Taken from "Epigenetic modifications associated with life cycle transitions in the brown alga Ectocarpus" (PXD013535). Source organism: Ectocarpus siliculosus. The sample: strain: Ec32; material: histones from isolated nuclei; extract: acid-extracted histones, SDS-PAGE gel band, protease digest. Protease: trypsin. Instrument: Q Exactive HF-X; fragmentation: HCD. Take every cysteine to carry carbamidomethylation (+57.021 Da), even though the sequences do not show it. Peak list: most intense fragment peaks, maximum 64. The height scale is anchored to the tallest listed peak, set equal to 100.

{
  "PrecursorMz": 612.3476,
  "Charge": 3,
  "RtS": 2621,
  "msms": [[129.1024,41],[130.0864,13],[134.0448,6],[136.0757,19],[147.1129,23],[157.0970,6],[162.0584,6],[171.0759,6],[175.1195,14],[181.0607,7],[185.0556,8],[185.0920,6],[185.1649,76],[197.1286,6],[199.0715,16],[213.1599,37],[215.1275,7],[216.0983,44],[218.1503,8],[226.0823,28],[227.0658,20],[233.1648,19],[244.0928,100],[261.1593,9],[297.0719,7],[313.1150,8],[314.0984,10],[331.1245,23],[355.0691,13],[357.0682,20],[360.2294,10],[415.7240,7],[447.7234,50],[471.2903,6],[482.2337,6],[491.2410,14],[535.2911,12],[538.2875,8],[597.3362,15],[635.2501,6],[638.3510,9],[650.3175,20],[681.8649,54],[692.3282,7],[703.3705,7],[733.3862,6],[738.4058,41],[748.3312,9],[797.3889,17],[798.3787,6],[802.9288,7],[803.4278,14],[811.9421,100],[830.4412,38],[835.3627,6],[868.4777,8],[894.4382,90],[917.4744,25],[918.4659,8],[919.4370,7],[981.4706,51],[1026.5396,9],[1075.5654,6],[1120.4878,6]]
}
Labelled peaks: 129.1024 (y1-H2O); 130.0864 (y1-NH3); 147.1129 (y1); 185.1649 (a2); 213.1599 (b2); 218.1503 (y2); 360.2294 (b3); 538.2875 (y10²⁺); 597.3362 (y6); 638.3510 (y12²⁺); 681.8649 (y13²⁺); 738.4058 (y14²⁺); 802.9288 (y15-H2O²⁺); 803.4278 (y15-NH3²⁺); 811.9421 (y15²⁺); 868.4777 (y16²⁺); 1075.5654 (y10)
Match: VIFLSSLGHRQPPGQAK
Est. probability: 99%
Also possible: none in contention
Formula: C83H135N25O22
Calculated monoisotopic mass: 1834.0214 Da
Precursor mass error: -0.2 ppm
Residues the ladder does not order: S6-L7, G8-Q11, P12-Q15
Further peaks fit a co-eluting peptide: NESPFDM(ox)QIK (2+), giving 244.0928 (b2); 331.1245 (b3); 535.2911 (y4); 650.3175 (y5); 797.3889 (y6); 894.4382 (y7); 981.4706 (y8)